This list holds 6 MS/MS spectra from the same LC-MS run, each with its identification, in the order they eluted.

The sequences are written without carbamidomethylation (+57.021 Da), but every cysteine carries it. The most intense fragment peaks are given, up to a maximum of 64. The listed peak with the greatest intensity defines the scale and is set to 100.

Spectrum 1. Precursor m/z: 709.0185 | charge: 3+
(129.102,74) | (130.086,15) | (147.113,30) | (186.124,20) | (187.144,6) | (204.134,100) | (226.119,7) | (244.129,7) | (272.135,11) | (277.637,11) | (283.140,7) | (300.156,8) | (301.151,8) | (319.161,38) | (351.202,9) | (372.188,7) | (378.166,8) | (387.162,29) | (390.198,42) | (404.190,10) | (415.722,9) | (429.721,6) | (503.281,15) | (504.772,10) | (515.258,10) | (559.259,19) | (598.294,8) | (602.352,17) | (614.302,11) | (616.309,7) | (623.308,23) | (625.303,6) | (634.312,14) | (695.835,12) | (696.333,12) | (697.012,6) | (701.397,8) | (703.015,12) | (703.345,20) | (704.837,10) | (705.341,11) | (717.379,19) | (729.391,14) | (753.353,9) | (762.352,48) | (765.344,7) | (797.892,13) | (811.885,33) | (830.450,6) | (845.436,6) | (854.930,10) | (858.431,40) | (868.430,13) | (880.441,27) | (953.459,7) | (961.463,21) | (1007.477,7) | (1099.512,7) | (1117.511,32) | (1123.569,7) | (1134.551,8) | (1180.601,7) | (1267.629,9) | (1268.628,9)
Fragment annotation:
| m/z | ion |
|---|---|
| 147.113 | y1+ +K |
| 204.134 | y2+ +G |
| 319.161 | y3+ +D |
| 390.198 | y4+ +A |
| 503.281 | y5+ +I |
| 602.352 | y6+ +V |
| 717.379 | y7+ +D |
| 880.441 | y8+ +Y |
| 504.772 | y9++ +K |
| 1123.569 | y10+ +D |
| 634.312 | y12++ +SG |
| 272.135 | b2+ +RD |
| 387.162 | b3+ +D |
| 515.258 | b4+ +K |
| 616.309 | b5+ +T |
| 729.391 | b6+ +L |
| 858.431 | b7+ +E |
| 429.721 | b7++ |
| 1117.511 | b10+ +SGD |
| 559.259 | b10++ |
| 623.308 | b11++ +K |
| 704.837 | b12++ +Y |
| 762.352 | b13++ +D |
| 811.885 | b14++ +V |
| 868.430 | b15++ +I |
| 961.463 | b17++ +AD |
| 129.102 | y1-H2O+ |
| 130.086 | y1-NH3+ |
| 186.124 | y2-H2O+ |
| 301.151 | y3-H2O+ |
| 372.188 | y4-H2O+ |
| 625.303 | y12-H2O++ |
| 598.294 | b5-H2O+ |
| 614.302 | b11-H2O++ |
| 695.835 | b12-H2O++ |
| 753.353 | b13-H2O++ |
| 701.397 | a6+ |
| 703.015 | prec-H2O+++ |
| 703.345 | prec-NH3+++ |
| 244.129 | int(DK) |
| 300.156 | int(IAD) |
| 378.166 | int(YDV) |
| 696.333 | b12-H2O++ isotope |
| 705.341 | b12++ isotope |
Sequences that fit:
  RDDKTLESGDKYDVIADGK (high, 99%)

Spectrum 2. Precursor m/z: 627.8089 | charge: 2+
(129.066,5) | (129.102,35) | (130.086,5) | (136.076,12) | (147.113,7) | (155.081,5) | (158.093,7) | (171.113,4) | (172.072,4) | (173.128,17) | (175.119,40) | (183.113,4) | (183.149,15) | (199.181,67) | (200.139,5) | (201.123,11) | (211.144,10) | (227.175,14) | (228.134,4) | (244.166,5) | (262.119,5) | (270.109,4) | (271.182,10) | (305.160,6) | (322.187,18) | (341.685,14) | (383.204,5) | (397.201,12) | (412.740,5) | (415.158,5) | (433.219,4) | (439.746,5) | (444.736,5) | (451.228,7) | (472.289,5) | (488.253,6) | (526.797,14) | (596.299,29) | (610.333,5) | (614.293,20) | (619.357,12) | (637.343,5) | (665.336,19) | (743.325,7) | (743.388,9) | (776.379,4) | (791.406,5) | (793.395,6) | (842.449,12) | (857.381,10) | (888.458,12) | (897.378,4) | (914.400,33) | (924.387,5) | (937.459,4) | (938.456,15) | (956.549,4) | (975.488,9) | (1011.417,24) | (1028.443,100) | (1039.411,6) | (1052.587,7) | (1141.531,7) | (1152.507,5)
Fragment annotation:
| m/z | ion |
|---|---|
| 175.119 | y1+ +R |
| 322.187 | y2+ +F |
| 451.228 | y3+ +Q(deam) |
| 614.293 | y4+ +Y |
| 857.381 | y6+ +NE |
| 914.400 | y7+ +G |
| 1028.443 | y8+ +N |
| 1141.531 | y9+ +I |
| 227.175 | b2+ +LI |
| 158.093 | y1-NH3+ |
| 305.160 | y2-NH3+ |
| 433.219 | y3-H2O+ |
| 897.378 | y7-NH3+ |
| 1011.417 | y8-NH3+ |
| 199.181 | a2+ |
| 172.072 | int(NG) |
| 200.139 | int(IN-CO) |
| 228.134 | int(IN) |
| 415.158 | int(NGNE) |
| 136.076 | Y immonium |
Sequences that fit:
  LINGNEYQ(deam)FR (high, 99%)

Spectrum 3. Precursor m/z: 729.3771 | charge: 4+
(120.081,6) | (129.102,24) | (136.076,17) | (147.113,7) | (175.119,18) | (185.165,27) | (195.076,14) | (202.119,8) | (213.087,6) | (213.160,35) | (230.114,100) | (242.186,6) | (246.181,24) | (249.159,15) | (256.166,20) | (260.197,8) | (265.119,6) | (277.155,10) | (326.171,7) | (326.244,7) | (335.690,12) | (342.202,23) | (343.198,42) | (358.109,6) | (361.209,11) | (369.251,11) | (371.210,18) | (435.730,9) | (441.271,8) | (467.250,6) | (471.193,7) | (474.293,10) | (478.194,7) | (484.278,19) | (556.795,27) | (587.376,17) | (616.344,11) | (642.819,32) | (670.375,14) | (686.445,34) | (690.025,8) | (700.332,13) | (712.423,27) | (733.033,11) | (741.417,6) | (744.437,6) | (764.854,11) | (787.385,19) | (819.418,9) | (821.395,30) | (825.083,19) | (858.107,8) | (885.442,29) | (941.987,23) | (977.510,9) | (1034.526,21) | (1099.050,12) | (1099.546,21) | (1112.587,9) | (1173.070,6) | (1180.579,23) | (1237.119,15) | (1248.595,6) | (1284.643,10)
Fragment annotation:
| m/z | ion |
|---|---|
| 175.119 | y1+ +R |
| 670.375 | y7+ |
| 335.690 | y7++ |
| 741.417 | y8+ +A |
| 371.210 | y8++ |
| 435.730 | y9++ +E |
| 1112.587 | y11+ +IE |
| 556.795 | y11++ |
| 642.819 | y13++ +GD |
| 700.332 | y14++ +D |
| 764.854 | y15++ +E |
| 821.395 | y16++ +L |
| 885.442 | y17++ +K |
| 941.987 | y18++ +L |
| 977.510 | y19++ +A |
| 1034.526 | y20++ +N |
| 690.025 | y20+++ |
| 1099.050 | y21++ +E |
| 733.033 | y21+++ |
| 1180.579 | y22++ +Y |
| 787.385 | y22+++ |
| 1237.119 | y23++ +L |
| 825.083 | y23+++ |
| 858.107 | y24+++ +V |
| 230.114 | b2+ +TQ |
| 343.198 | b3+ +L |
| 213.087 | b2-NH3+ |
| 326.171 | b3-NH3+ |
| 202.119 | a2+ |
| 185.165 | int(LV-CO) |
| 213.160 | int(LV) |
| 242.186 | int(LK) |
| 249.159 | int(LY-CO) |
| 277.155 | int(LY) |
| 326.244 | int(LVL) |
| 478.194 | int(YENA) |
| 136.076 | Y immonium |
| 1099.546 | y21++ isotope |
Sequences that fit:
  TQLVLYENALKLEDGDIEEAPGAGGRR (high, 99%)

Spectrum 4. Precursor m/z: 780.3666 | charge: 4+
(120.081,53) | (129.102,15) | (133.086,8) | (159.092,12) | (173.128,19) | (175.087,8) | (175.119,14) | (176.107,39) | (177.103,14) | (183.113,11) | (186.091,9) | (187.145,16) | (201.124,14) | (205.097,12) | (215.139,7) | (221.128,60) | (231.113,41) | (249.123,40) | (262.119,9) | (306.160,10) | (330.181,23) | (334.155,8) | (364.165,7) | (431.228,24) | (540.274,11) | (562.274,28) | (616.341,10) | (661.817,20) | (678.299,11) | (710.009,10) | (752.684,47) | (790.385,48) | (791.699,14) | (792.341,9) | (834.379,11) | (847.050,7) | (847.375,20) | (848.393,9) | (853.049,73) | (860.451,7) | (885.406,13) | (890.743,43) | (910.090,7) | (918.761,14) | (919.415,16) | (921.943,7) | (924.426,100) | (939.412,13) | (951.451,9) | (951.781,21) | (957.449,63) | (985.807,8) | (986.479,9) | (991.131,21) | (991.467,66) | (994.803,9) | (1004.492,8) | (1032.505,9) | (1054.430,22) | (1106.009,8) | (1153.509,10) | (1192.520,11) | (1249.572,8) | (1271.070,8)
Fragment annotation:
| m/z | ion |
|---|---|
| 175.119 | y1+ +R |
| 562.274 | y4+ +WNS |
| 540.274 | y8++ |
| 661.817 | y10++ +NE |
| 790.385 | y12++ +KE |
| 752.684 | y17+++ |
| 890.743 | y21+++ |
| 924.426 | y22+++ +T |
| 957.449 | y23+++ +V |
| 991.131 | y24+++ +T |
| 249.123 | b2+ +FT |
| 231.113 | b2-H2O+ |
| 330.181 | b3-H2O+ |
| 431.228 | b4-H2O+ |
| 221.128 | a2+ |
| 173.128 | int(TV-CO) |
| 183.113 | int(TV-H2O) |
| 187.145 | int(TI-CO) |
| 201.124 | int(TV) |
| 215.139 | int(TI) |
| 120.081 | F immonium |
| 159.092 | W immonium |
| 991.467 | y24+++ isotope |
Sequences that fit:
  FTVTIGEDEREFDKENEVFRDWNSR (fairly high, 90%)

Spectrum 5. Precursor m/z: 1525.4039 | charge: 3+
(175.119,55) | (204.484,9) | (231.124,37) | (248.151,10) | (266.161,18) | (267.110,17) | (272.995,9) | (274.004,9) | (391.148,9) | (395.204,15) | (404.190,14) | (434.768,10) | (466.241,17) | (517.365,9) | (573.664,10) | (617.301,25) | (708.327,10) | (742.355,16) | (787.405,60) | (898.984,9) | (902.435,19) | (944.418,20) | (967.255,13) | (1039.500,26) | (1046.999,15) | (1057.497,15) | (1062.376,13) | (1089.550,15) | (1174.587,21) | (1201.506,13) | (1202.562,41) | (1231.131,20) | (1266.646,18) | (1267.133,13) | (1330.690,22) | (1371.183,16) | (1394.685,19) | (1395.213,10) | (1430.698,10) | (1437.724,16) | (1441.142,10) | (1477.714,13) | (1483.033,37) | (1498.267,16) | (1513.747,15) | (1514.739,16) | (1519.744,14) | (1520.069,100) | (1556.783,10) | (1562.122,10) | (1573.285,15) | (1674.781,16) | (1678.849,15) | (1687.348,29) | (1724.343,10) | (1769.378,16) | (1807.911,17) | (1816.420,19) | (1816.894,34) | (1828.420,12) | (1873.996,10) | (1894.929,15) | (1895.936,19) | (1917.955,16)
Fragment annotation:
| m/z | ion |
|---|---|
| 175.119 | y1+ +R |
| 404.190 | y3+ +ND |
| 617.301 | y5+ +NV |
| 787.405 | y7+ +AV |
| 902.435 | y8+ +D |
| 1039.500 | y9+ +H |
| 1202.562 | y10+ +Y |
| 1498.267 | y26++ |
| 266.161 | b2+ +KH |
| 395.204 | b3+ +E |
| 466.241 | b4+ +A |
| 742.355 | b6+ +FE |
| 944.418 | b8+ +SD |
| 1057.497 | b9+ +L |
| 1394.685 | b25++ |
| 248.151 | b2-H2O+ |
| 1816.894 | b16-H2O+ |
| 1519.744 | prec-NH3+++ |
Sequences that fit:
  KHEAFESDLAAHQDRVEQIAAIAQELNELDYHDAVNVNDR (fairly high, 90%)

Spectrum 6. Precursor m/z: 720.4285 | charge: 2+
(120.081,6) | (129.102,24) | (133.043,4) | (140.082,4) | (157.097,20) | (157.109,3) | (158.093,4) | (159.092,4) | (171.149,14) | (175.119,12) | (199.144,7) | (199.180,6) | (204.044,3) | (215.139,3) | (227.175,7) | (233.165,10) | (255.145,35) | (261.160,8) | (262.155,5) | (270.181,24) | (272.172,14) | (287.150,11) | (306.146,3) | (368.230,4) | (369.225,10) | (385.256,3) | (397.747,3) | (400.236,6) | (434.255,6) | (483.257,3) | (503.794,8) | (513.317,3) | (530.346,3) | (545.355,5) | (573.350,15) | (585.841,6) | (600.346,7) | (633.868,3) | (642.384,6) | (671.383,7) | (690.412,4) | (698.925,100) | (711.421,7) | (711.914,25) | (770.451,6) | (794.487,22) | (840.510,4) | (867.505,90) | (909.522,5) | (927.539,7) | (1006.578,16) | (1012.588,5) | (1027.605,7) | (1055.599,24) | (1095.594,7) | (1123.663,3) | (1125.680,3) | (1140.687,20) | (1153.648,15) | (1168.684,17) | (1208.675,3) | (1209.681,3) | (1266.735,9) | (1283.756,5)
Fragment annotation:
| m/z | ion |
|---|---|
| 175.119 | y1+ +R |
| 272.172 | y2+ +P |
| 385.256 | y3+ +L |
| 513.317 | y4+ +Q |
| 600.346 | y5+ +S |
| 671.383 | y6+ +A |
| 770.451 | y7+ +V |
| 867.505 | y8+ +P |
| 434.255 | y8++ |
| 585.841 | y10++ +FR |
| 1283.756 | y11+ +L |
| 642.384 | y11++ |
| 157.097 | b1+ +(carb)-I |
| 270.181 | b2+ +L |
| 573.350 | b4+ +FR |
| 840.510 | b7+ +PVA |
| 927.539 | b8+ +S |
| 1055.599 | b9+ +Q |
| 1168.684 | b10+ +L |
| 157.109 | y1-H2O+ |
| 158.093 | y1-NH3+ |
| 255.145 | y2-NH3+ |
| 368.230 | y3-NH3+ |
| 1006.578 | y9-NH3+ |
| 503.794 | y9-NH3++ |
| 1153.648 | y10-NH3+ |
| 1266.735 | y11-NH3+ |
| 633.868 | y11-NH3++ |
| 129.102 | a1+ |
| 545.355 | a4+ |
| 1027.605 | a9+ |
| 1140.687 | a10+ |
| 711.421 | prec-H2O++ |
| 711.914 | prec-NH3++ |
| 233.165 | int(LF-CO) |
| 261.160 | int(LF) |
| 483.257 | int(PVASQ) |
| 120.081 | F immonium |
Sequences that fit:
  (carb)-ILFRPVASQLPR (high, 99%)

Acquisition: The sample derives from Homo sapiens. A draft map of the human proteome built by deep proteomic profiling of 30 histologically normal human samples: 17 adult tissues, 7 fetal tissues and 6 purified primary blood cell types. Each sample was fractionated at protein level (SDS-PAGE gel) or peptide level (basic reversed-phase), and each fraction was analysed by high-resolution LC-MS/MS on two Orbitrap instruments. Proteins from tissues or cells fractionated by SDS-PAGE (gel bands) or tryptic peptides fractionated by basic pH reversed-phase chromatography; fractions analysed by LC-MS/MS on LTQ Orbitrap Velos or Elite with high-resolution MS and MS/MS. Experimental condition: clinical group: histologically normal; time: fetal; material: heart; extract: basic reversed-phase peptide fractionation; method: basic reversed-phase fractionation, LTQ Orbitrap Elite; fraction: 01. Protein cleavage by trypsin. The fragmentation method was HCD.